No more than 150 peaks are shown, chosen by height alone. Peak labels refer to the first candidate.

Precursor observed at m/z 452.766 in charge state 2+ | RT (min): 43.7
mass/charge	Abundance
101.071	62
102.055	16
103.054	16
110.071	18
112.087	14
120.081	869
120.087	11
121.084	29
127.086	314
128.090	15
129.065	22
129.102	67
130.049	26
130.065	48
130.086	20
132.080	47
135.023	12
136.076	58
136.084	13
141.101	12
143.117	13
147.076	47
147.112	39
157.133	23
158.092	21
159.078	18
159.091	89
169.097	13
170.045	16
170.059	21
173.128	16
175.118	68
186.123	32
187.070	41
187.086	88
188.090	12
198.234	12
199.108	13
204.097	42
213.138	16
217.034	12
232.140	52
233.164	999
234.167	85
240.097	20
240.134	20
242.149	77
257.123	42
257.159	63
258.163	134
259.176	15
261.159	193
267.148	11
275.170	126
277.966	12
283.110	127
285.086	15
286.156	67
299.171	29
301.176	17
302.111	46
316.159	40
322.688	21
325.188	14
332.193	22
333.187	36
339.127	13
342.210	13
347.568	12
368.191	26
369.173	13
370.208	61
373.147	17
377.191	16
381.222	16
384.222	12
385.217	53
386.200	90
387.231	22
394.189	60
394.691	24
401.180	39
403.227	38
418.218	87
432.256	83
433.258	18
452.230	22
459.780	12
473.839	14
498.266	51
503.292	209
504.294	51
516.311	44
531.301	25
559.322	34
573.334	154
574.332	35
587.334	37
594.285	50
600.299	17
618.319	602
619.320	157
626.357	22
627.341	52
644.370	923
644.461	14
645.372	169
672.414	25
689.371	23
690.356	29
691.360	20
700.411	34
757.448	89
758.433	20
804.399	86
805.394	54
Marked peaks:
147.112 y1 +K
275.170 y2 +Q
403.227 y3 +Q
516.311 y4 +L
573.334 y5 +G
644.370 y6 +A
322.688 y6^2
757.448 y7 +I
261.159 b2 +FI
332.193 b3 +A
129.102 y1-H2O
130.086 y1-NH3
257.159 y2-H2O
385.217 y3-H2O
386.200 y3-NH3
627.341 y6-NH3
233.164 a2
129.065 internal AG
242.149 internal LQ
257.123 internal QQ
299.171 internal GLQ
370.208 internal LQQ
101.071 immonium Q
120.081 immonium F
121.084 immonium F M+1
234.167 a2 M+1
574.332 y5 M+1
645.372 y6 M+1
Peptide call: FIAGLQQK - 99%
Calculated mass: 903.5178 Da
Share of listed intensity explained: 53%
Cleavages seen: 7 of 7
Measured neutral mass: 903.517 Da
Stretches of unproven order: none
Likely co-fragmented peptide: VWDAVTGR/2 at m/z 452.24, with y1 175.118, y2 232.140, b2 286.156, y3 333.187, b3 401.180, y4 432.256, y5 503.292, y6 618.319, y7 804.399

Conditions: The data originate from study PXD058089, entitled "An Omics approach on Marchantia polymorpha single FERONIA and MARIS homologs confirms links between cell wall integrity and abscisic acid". Sample from Marchantia polymorpha. Sample details: run type: fraction series; material: thallus with rhizoids; pooled conditions: Tak-1, Tak-2, Mpfer-1, Mpmri-1; extract: strong cation exchange fractionation; fraction: SCX fraction 8. Enzyme used for proteolysis: trypsin. The mass spectrometer used was Q Exactive Plus, with HCD as the fragmentation method.